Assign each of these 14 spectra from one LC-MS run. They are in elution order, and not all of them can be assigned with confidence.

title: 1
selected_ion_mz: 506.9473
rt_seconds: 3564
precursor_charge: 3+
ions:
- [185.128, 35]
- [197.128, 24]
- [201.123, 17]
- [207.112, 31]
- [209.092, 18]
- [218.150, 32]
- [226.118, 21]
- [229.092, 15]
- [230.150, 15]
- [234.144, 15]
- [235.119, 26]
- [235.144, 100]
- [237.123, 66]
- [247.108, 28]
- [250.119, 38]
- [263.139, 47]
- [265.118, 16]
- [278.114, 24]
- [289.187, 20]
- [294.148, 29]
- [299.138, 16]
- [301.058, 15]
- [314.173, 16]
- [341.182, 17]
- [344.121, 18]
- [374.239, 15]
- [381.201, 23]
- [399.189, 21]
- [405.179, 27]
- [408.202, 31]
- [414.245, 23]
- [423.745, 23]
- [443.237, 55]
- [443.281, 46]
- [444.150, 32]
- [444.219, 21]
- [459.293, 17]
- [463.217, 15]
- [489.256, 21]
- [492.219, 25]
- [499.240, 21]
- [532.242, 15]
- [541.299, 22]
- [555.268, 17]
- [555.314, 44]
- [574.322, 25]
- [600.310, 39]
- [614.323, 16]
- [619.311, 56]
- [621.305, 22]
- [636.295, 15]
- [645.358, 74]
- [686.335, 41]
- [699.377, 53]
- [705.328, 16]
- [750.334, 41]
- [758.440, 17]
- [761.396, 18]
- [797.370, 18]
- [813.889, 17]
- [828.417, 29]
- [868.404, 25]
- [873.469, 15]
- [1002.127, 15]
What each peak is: 314.173: y6-H2O++ | 374.239: y3 | 381.201: b6++ | 574.322: y5 | 645.358: y6 | 758.440: y7 | 761.396: b6 | 873.469: y8
Peptide matches:
1. FKNKQDIAEANIK - good, 90%
Monoisotopic mass: 1517.8202 Da; Bond coverage: 5 of 12; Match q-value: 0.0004; Source protein: Alpha oxoglutarate ferredoxin oxidoreductase, alpha subunit (CT0163, Q8KG07); Protein's organism: Chlorobaculum tepidum; Precursor neutral mass: 1517.820 Da; Residues the ladder does not order: F1-Q5, E9-A10, N11-K13
Further peaks fit a co-eluting peptide: ALEVGEAPAR (2+, m/z 506.77): 185.128: b2 | 414.245: y4 | 600.310: y6 | 699.377: y7 | 828.417: y8

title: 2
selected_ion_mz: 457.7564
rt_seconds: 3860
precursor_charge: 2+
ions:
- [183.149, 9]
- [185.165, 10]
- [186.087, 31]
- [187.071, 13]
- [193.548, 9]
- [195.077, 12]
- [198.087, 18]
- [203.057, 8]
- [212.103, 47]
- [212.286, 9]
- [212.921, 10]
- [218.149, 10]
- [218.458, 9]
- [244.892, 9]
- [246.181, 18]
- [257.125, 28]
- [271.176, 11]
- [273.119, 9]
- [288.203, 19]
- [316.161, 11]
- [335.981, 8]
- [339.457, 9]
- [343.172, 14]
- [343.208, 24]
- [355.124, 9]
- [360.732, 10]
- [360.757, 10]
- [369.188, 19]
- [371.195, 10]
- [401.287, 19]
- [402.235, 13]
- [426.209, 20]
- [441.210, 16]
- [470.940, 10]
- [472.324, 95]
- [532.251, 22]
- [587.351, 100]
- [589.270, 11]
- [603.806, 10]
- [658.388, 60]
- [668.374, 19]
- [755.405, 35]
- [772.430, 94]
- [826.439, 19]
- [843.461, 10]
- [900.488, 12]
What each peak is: 186.087: internal-AN | 187.071: internal-AD | 257.125: b3 | 271.176: y2-NH3 | 288.203: y2 | 401.287: y3 | 472.324: y4 | 587.351: y5 | 658.388: y6 | 755.405: y7-NH3 | 772.430: y7 | 826.439: y8-NH3 | 843.461: y8
Peptide matches:
1. AANADALIR - firm, 99%
Monoisotopic mass: 913.4981 Da; Bond coverage: 7 of 8; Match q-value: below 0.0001; Source protein: tRNA modification GTPase MnmE (mnmE, Q8KAS1); Protein's organism: Chlorobaculum tepidum; Precursor neutral mass: 913.498 Da; Residues the ladder does not order: I8-R9

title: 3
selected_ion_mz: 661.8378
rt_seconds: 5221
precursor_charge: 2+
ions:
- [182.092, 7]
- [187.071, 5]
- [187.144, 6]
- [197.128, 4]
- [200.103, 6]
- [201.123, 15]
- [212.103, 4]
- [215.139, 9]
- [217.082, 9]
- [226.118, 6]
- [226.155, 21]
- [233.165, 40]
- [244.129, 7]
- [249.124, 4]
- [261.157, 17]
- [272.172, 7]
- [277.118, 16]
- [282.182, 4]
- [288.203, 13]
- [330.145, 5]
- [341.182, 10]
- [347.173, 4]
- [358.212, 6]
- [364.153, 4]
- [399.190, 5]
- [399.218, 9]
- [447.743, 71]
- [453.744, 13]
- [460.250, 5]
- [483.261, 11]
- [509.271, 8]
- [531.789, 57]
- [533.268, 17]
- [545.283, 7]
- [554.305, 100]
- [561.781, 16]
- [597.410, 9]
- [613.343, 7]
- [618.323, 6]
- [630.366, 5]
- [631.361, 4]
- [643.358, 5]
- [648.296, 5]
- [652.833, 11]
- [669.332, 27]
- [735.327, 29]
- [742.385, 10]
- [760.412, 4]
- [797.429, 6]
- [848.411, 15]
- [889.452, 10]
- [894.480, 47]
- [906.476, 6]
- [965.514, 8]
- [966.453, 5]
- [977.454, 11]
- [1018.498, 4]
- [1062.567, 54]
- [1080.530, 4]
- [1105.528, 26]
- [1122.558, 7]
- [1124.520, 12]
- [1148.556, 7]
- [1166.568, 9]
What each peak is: 201.123: b2 | 399.190: b4-H2O | 453.744: y7++ | 561.781: y9++ | 613.343: y5-NH3 | 618.323: y10++ | 630.366: y5 | 652.833: p-H2O++ | 742.385: y6-NH3 | 889.452: y7-NH3 | 906.476: y7 | 1018.498: y8-NH3 | 1105.528: y9-NH3 | 1122.558: y9 | 1148.556: b10
Peptide matches:
1. SISEFEEAVRR - firm, 99%
Monoisotopic mass: 1321.6626 Da; Bond coverage: 5 of 10; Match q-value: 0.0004; Source protein: Orotidine-5'-phosphate decarboxylase (pyrF, Q8KG39); Protein's organism: Chlorobaculum tepidum; Precursor neutral mass: 1321.661 Da; Residues the ladder does not order: S3-E4, F5-E6, E7-R10

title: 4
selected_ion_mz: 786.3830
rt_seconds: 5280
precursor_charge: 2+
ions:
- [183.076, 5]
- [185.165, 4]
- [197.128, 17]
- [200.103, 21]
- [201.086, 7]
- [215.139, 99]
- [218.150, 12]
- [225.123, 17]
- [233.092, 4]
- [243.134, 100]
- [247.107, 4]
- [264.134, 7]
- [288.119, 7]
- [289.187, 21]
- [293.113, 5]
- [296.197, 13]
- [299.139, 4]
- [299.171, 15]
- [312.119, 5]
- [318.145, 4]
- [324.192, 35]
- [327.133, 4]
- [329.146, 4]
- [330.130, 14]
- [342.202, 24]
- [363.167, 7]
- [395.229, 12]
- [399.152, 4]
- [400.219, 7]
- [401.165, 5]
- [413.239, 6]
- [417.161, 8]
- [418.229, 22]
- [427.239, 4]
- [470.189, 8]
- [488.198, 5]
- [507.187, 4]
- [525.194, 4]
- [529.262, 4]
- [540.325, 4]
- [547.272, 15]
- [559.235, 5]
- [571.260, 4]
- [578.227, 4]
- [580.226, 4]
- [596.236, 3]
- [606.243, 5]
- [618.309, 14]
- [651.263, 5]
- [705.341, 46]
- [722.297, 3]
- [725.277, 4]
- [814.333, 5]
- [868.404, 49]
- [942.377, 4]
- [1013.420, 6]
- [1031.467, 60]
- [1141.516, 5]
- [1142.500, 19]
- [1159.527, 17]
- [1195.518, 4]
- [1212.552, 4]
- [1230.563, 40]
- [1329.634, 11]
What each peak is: 183.076: internal-AE-H2O | 200.103: internal-AQ | 201.086: internal-AE | 215.139: a2 | 218.150: y2 | 225.123: b2-H2O | 243.134: b2 | 288.119: internal-SAE | 289.187: y3 | 299.139: internal-YY-CO | 299.171: internal-VAQ | 312.119: internal-AEE-H2O | 324.192: b3-H2O | 327.133: internal-YY | 330.130: internal-AEE | 342.202: b3 | 363.167: internal-AQY | 395.229: b4-H2O | 400.219: y4-H2O | 401.165: internal-AEEA | 413.239: b4 | 417.161: internal-SAEE | 418.229: y4 | 529.262: y5-H2O | 547.272: y5 | 571.260: y10-H2O++ | 618.309: y6 | 705.341: y7 | 868.404: y8 | 1031.467: y9 | 1141.516: y10-H2O | 1142.500: y10-NH3 | 1159.527: y10 | 1212.552: y11-H2O | 1230.563: y11 | 1329.634: y12
Peptide matches:
1. ELVAQYYSAEEAAK - firm, 99%
Monoisotopic mass: 1570.7515 Da; Bond coverage: 11 of 13; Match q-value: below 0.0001; Source protein: Tyrosine--tRNA ligase (tyrS, Q8KEW9); Protein's organism: Chlorobaculum tepidum; Precursor neutral mass: 1570.751 Da; Residues the ladder does not order: E1-L2, A13-K14

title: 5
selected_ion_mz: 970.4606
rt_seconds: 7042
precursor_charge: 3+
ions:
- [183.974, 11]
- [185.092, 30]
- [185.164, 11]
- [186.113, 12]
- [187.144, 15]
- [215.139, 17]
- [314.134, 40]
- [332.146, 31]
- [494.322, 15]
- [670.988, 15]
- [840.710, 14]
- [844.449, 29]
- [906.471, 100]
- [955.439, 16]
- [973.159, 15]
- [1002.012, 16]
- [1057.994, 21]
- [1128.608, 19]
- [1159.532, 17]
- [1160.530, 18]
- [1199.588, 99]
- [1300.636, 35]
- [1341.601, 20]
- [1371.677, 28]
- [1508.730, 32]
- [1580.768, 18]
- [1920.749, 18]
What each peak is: 185.092: b2-H2O | 314.134: b3-H2O | 332.146: b3 | 844.449: y7 | 1057.994: y19-NH3++ | 1159.532: y20++ | 1199.588: y10 | 1300.636: y11 | 1371.677: y12 | 1508.730: y13
Peptide matches:
1. TTEFLWQEGHTAHATPEEAQEEVIR - good, 90%
Monoisotopic mass: 2908.3628 Da; Bond coverage: 7 of 24; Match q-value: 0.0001; Source protein: Proline--tRNA ligase (proS, Q8KCD1); Protein's organism: Chlorobaculum tepidum; Precursor neutral mass: 2908.360 Da; Residues the ladder does not order: T1-E3, F4-L5, W6-A12, P16-E18, A19-R25

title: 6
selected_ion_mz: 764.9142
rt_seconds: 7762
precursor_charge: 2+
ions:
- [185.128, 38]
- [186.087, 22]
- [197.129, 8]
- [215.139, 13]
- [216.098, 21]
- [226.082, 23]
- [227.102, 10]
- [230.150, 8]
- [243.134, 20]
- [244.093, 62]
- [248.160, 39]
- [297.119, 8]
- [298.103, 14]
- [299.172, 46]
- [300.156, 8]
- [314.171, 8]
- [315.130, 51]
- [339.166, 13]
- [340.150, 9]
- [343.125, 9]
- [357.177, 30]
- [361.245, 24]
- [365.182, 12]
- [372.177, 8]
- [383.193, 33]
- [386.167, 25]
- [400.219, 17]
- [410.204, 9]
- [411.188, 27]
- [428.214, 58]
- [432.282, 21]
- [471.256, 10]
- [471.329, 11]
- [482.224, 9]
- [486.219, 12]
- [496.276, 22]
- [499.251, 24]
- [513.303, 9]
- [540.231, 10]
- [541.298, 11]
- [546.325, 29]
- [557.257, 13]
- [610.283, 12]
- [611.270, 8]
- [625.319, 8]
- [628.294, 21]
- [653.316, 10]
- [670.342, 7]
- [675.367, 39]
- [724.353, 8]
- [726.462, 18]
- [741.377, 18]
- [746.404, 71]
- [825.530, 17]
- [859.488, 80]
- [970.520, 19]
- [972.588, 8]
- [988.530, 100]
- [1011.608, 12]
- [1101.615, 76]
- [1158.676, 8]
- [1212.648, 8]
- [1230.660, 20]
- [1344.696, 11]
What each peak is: 185.128: b2 | 186.087: internal-AN | 197.129: internal-IT-H2O | 215.139: internal-IT | 216.098: internal-NE-CO | 226.082: internal-NE-H2O | 230.150: y2-H2O | 243.134: internal-EL | 244.093: internal-NE | 248.160: y2 | 297.119: internal-ANE-H2O | 299.172: b3 | 314.171: internal-ELA | 315.130: internal-ANE | 339.166: internal-NEL-H2O | 357.177: internal-NEL | 361.245: y3 | 372.177: internal-ELE | 386.167: internal-AENA | 400.219: a4 | 410.204: b4-H2O | 411.188: b4-NH3 | 428.214: b4 | 432.282: y4 | 486.219: internal-NELE | 513.303: a5 | 541.298: b5 | 546.325: y5 | 653.316: b6-NH3 | 670.342: b6 | 675.367: y6 | 746.404: y7 | 859.488: y8 | 970.520: y9-H2O | 988.530: y9 | 1101.615: y10 | 1212.648: y11-H2O | 1230.660: y11 | 1344.696: y12
Peptide matches:
1. LANELELAENAITK - firm, 99%
Monoisotopic mass: 1527.8144 Da; Bond coverage: 11 of 13; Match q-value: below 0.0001; Source protein: non-specific serine/threonine protein kinase (CT1526, Q8KC98); Protein's organism: Chlorobaculum tepidum; Precursor neutral mass: 1527.814 Da; Residues the ladder does not order: L1-A2, T13-K14

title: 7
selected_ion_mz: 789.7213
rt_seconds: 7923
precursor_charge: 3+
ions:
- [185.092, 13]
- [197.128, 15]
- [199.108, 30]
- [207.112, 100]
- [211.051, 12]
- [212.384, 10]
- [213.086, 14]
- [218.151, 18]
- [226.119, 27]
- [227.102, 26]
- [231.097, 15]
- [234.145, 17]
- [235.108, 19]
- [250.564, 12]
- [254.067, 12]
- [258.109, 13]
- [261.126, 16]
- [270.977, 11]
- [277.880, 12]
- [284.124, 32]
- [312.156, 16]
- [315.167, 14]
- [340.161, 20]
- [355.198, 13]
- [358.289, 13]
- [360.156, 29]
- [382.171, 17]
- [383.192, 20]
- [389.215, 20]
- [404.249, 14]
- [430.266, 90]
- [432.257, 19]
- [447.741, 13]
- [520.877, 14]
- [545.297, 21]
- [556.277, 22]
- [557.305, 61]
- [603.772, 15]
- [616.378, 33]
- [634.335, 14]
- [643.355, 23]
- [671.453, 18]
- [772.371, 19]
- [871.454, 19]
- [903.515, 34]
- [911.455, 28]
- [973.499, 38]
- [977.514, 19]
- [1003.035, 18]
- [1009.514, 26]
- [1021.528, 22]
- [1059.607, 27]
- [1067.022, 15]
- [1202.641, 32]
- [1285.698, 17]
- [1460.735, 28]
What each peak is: 207.112: a2 | 235.108: b2 | 312.156: internal-DPV | 360.156: internal-FDP | 432.257: y4 | 616.378: y6 | 911.455: y16++ | 973.499: y9 | 977.514: y18-CH4SO++ | 1009.514: y18++ | 1067.022: y19++ | 1202.641: y11 | 1460.735: y13
Peptide matches:
1. SFDPVTM(ox)LEETKNQDALGSLR - good, 90%
Monoisotopic mass: 2366.1424 Da; Bond coverage: 8 of 20; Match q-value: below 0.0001; Source protein: Esterase (CT1208, Q8KD47); Protein's organism: Chlorobaculum tepidum; Precursor neutral mass: 2366.142 Da; Residues the ladder does not order: S1-F2, P4-V5, T6-L8, T11-K12, N13-D15, A16-L17, G18-R21
Further peaks fit a co-eluting peptide: EYPEGVLSVAESGLK (2+, m/z 789.41): 404.249: y4 | 903.515: y9 | 1059.607: y11 | 1285.698: y13

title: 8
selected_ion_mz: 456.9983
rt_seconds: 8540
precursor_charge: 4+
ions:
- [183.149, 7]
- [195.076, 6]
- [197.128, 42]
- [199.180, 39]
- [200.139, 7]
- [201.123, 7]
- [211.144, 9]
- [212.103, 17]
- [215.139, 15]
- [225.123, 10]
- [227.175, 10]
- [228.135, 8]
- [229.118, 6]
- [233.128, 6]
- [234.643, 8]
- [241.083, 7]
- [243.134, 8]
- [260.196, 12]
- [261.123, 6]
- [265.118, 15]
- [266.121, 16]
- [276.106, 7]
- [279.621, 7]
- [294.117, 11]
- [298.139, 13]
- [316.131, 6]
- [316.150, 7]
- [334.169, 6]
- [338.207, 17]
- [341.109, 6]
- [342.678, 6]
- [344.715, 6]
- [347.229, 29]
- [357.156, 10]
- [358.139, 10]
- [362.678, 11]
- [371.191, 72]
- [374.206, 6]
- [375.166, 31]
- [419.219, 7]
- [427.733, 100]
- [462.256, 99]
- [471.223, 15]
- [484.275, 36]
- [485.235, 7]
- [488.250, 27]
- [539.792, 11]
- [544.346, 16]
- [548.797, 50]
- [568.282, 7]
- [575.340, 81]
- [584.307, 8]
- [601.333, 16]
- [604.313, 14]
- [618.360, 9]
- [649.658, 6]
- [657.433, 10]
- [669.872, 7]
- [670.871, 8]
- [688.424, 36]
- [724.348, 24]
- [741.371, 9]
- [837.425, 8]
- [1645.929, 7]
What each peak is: 195.076: b2-NH3 | 199.180: internal-LL-CO | 212.103: b2 | 215.139: internal-EL-CO | 225.123: internal-EL-H2O | 227.175: internal-LL | 233.128: internal-PY-CO | 234.643: y3++ | 243.134: internal-EL | 261.123: internal-PY | 334.169: y5-NH3++ | 342.678: y5++ | 357.156: b3-H2O | 358.139: b3-NH3 | 362.678: y6-NH3++ | 371.191: y6++ | 374.206: internal-PYL | 375.166: b3 | 419.219: y7-NH3++ | 427.733: y7++ | 471.223: b4-NH3 | 484.275: y8++ | 488.250: b4 | 539.792: y9-H2O++ | 548.797: y9++ | 584.307: b5-NH3 | 601.333: b5 | 604.313: y10-NH3++ | 724.348: y6-NH3 | 741.371: y6 | 837.425: y7-NH3
Peptide matches:
1. NPYLLQELIGSEHRR - firm, 99%
Monoisotopic mass: 1823.9642 Da; Bond coverage: 10 of 14; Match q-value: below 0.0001; Source protein: Oxidoreductase, FAD-binding (CT1139, Q8KDB5); Protein's organism: Chlorobaculum tepidum; Precursor neutral mass: 1823.964 Da; Residues the ladder does not order: N1-P2, S11-E12, H13-R15

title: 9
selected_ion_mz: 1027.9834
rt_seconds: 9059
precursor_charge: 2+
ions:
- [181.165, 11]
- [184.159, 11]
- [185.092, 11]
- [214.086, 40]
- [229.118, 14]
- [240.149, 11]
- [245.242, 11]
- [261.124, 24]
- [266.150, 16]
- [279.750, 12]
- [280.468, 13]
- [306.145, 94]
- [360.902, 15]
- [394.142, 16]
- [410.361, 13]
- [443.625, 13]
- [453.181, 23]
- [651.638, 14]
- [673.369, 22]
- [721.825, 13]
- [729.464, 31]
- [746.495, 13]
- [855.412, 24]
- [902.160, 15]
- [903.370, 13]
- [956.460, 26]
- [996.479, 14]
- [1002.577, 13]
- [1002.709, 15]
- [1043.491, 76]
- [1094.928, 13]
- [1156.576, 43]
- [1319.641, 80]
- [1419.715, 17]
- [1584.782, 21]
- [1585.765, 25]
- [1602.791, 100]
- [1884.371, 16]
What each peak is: 185.092: internal-PS | 306.145: b3 | 453.181: b4 | 855.412: y8 | 956.460: y9 | 1043.491: y10 | 1156.576: y11 | 1319.641: y12 | 1584.782: y15-H2O | 1585.765: y15-NH3 | 1602.791: y15
Peptide matches:
1. SAFM(ox)PSVYLSTGFGNSAFR - good, 90%
Monoisotopic mass: 2053.9568 Da; Bond coverage: 7 of 18; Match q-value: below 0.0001; Source protein: FusA/NodT family protein (CT0376, Q8KFF1); Protein's organism: Chlorobaculum tepidum; Precursor neutral mass: 2053.952 Da; Residues the ladder does not order: S1-F3, P5-V7, G12-R19

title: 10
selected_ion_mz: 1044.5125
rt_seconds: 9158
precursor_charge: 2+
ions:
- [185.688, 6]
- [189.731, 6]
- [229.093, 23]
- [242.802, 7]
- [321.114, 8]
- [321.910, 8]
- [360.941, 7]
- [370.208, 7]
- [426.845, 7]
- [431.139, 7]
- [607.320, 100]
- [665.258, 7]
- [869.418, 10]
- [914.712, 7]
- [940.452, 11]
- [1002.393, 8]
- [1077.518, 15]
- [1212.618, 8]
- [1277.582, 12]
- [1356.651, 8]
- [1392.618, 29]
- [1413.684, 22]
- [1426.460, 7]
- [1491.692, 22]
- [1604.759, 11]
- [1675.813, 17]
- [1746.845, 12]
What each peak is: 229.093: b3 | 607.320: y5 | 869.418: y7 | 940.452: y8 | 1077.518: y9 | 1277.582: y11 | 1392.618: y12 | 1491.692: y13 | 1604.759: y14 | 1675.813: y15 | 1746.845: y16
Peptide matches:
1. NGGIAALVDAEHAFDPTYAR - firm, 99%
Monoisotopic mass: 2087.0072 Da; Bond coverage: 11 of 19; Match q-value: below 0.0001; Source protein: Protein RecA (recA, O52393); Protein's organism: Chlorobaculum tepidum; Precursor neutral mass: 2087.010 Da; Residues the ladder does not order: N1-G3, A10-E11, F14-D15, P16-R20

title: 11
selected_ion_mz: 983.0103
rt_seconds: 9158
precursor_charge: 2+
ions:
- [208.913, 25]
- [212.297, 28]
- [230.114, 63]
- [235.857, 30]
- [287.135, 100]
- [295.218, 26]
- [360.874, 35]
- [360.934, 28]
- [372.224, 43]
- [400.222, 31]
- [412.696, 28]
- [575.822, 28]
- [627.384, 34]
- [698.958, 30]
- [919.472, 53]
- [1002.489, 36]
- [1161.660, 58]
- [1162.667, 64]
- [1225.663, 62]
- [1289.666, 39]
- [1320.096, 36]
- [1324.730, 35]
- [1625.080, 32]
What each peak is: 230.114: b2 | 287.135: b3 | 372.224: a4 | 400.222: b4 | 627.384: y5 | 1002.489: b9-NH3 | 1225.663: y11-CH4SO | 1289.666: y11
Peptide matches:
1. TQGIIYPVM(ox)M(ox)ATPELIR - good, 90%
Monoisotopic mass: 1964.0111 Da; Bond coverage: 5 of 16; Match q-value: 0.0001; Source protein: Thiol:disulfide interchange protein, thioredoxin family protein (CT2233, Q8KAD0); Protein's organism: Chlorobaculum tepidum; Precursor neutral mass: 1964.006 Da; Residues the ladder does not order: T1-Q2, I5-Y6, P7-T12, P13-R17

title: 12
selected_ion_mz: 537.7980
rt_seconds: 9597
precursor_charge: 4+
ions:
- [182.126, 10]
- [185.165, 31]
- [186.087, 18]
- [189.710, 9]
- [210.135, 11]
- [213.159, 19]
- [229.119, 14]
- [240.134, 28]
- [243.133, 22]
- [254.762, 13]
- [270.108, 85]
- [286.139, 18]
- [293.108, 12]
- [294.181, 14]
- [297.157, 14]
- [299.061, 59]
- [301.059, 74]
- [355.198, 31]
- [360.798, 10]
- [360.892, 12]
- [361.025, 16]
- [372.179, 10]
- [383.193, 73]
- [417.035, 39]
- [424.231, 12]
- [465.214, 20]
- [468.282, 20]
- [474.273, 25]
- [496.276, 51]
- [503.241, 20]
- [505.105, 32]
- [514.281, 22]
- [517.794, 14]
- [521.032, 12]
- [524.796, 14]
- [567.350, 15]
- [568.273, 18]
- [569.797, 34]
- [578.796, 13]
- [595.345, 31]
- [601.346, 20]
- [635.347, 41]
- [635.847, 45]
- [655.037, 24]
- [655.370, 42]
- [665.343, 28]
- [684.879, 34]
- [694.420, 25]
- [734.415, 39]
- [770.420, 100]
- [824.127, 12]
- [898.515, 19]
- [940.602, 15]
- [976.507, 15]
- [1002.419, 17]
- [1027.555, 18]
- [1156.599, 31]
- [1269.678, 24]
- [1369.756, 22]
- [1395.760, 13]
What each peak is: 186.087: b3 | 270.108: internal-PGD | 286.139: internal-GDL | 294.181: y2 | 355.198: internal-EKP | 372.179: internal-IEE | 383.193: internal-PGDL | 496.276: internal-PGDLI | 514.281: y8++ | 568.273: b7 | 569.797: y9-H2O++ | 578.796: y9++ | 595.345: internal-PGDLIV | 635.347: y10++ | 635.847: y10++ isotope | 655.037: y17+++ | 655.370: y17+++ isotope | 684.879: y11++ | 734.415: y12++ | 770.420: y6 | 898.515: y7 | 1027.555: y8 | 1156.599: y9 | 1269.678: y10
Peptide matches:
1. GGAPGDLIVVIEEKPHELFK - firm, 99%
Monoisotopic mass: 2147.1627 Da; Bond coverage: 10 of 19; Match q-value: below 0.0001; Source protein: Chaperone protein DnaJ (dnaJ, Q8KCD8); Protein's organism: Chlorobaculum tepidum; Precursor neutral mass: 2147.163 Da; Residues the ladder does not order: G1-A3, P4-L7, P15-L18, F19-K20

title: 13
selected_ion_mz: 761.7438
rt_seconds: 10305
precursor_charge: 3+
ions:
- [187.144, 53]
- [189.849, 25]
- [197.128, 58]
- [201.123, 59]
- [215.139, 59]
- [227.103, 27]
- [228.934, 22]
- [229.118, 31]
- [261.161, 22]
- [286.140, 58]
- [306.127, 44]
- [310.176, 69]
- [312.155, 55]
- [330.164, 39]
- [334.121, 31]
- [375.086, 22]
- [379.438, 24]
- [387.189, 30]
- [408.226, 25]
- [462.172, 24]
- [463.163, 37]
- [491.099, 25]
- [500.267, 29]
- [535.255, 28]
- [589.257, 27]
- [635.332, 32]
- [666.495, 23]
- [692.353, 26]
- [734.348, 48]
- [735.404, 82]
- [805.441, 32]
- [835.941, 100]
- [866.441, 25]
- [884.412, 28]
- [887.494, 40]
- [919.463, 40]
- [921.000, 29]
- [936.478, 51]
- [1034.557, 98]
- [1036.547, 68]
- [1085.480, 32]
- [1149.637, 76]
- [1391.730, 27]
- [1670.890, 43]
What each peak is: 187.144: a2 | 197.128: b2-H2O | 201.123: internal-SI | 215.139: b2 | 229.118: internal-DI | 286.140: internal-DIG | 310.176: y2 | 312.155: b3-H2O | 330.164: b3 | 387.189: internal-TDIG | 500.267: b5 | 635.332: y11-NH3++ | 735.404: y6 | 835.941: y15++ | 866.441: y7 | 921.000: y17++ | 1036.547: y9 | 1149.637: y10 | 1670.890: y15
Peptide matches:
1. ITDIGIPVMGHLGLMPQSIYK - firm, 99%
Monoisotopic mass: 2282.2167 Da; Bond coverage: 10 of 20; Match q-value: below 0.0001; Source protein: 3-methyl-2-oxobutanoate hydroxymethyltransferase (panB, Q8KCS2); Protein's organism: Chlorobaculum tepidum; Precursor neutral mass: 2282.210 Da; Residues the ladder does not order: I1-T2, P7-H11, G13-L14, P16-I19, Y20-K21

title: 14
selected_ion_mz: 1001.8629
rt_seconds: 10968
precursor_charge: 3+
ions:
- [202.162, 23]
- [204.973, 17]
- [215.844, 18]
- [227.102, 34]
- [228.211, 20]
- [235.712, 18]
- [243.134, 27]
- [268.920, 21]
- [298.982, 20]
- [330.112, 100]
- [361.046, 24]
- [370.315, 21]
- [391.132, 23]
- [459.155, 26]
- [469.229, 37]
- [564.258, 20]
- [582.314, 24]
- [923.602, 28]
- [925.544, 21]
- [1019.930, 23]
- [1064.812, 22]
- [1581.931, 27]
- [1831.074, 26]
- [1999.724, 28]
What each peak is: 330.112: b3 | 459.155: b4 | 469.229: internal-PEIE | 582.314: internal-PEIEI | 923.602: y8 | 925.544: y17++
Peptide matches:
1. (pyro)-QAM(ox)ENPEIEIVGINDLTDVKTLAHLLK - tentative, 60%
Precursor neutral mass: 3002.567 Da

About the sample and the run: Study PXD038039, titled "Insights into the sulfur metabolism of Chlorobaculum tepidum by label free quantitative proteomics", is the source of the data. The origin of the sample is Chlorobaculum tepidum TLS. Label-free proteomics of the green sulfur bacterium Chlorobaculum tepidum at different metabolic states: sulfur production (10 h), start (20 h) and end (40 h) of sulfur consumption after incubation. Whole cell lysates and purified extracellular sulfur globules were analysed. The sample: material: whole cell lysate; time: 40 hours post incubation. The proteins were cleaved with trypsin. Frag. method: HCD.